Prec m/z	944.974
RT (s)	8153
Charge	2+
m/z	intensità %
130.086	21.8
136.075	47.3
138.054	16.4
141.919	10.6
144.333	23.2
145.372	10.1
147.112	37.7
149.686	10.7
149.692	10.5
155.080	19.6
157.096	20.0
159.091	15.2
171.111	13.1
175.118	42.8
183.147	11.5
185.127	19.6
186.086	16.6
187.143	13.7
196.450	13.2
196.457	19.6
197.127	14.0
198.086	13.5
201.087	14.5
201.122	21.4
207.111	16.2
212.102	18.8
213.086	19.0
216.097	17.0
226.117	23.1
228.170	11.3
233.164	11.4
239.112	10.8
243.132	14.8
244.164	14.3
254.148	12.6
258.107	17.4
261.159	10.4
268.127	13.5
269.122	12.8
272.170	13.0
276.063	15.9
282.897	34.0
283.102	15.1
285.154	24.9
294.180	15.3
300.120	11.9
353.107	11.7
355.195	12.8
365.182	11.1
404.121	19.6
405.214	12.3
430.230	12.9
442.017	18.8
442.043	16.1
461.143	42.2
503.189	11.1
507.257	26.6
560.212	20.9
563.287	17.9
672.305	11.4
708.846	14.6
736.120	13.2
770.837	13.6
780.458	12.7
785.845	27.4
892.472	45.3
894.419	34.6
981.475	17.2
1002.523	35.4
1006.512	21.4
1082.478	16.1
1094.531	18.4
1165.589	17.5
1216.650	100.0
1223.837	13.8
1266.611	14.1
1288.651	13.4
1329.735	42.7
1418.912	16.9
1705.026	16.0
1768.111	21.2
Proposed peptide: DC(cam)QGVLPINPSTEALFK
Est. probability: 99%
Could also be: none close
Formula: C83H133N21O27S
Calculated mass: 1887.9400 Da
Matched intensity: 27%
Protein: Plastin-3 (LOC115568982, A0A671WPF7)
Protein positions: 120-136
Observed mass: 1887.933 Da
Cleavage: one end was not made by the enzyme
Residues the ladder does not order: D1-C2, P7-I8, S11-L15
Matched peaks: 147.11 y1 | 294.18 y2 | 892.47 y8 | 1006.51 y9 | 1216.65 y11 | 1329.74 y12 | 276.06 b2 | 404.12 b3 | 461.14 b4 | 560.21 b5 | 1094.53 b10 | 130.09 y1-NH3 | 285.15 QGV internal

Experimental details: This sample is of Sparus aurata origin. Protease: trypsin. MS instrument: Q Exactive.